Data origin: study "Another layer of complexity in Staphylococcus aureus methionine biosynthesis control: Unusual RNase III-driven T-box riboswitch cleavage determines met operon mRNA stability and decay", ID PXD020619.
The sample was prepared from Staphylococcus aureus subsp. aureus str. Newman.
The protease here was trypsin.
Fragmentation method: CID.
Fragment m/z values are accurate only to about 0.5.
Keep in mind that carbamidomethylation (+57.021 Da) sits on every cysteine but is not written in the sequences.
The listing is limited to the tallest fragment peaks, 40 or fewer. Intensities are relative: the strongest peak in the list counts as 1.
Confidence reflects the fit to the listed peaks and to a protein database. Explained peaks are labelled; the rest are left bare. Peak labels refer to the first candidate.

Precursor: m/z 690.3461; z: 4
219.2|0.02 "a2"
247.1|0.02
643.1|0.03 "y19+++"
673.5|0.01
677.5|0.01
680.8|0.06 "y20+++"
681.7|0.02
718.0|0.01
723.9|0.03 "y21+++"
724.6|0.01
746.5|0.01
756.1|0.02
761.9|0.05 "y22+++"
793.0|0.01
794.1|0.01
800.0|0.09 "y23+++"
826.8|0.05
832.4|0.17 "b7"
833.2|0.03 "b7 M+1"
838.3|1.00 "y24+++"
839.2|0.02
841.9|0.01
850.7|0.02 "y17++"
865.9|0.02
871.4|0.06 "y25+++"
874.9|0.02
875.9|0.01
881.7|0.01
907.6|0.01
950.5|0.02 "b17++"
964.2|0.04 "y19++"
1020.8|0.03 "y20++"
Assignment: FVDNNEINIDHTGVSDELGGQGVGK[+8.0142]K[+8.0142] [99%]
Mods: a heavy SILAC label on K25 and a heavy SILAC label on K26
Precursor error: +0.5 ppm
Explained intensity: 85%
Bonds covered: 9 of 25
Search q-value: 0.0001
From protein: Acetyltransferase, GNAT family protein (NWMN_2419, A0A0H3KAG0)
Position in protein: 33-58
Neutral mass: 2757.355 Da
Order not fixed by the main ion series: N8-I9, D10-E17, L18-K26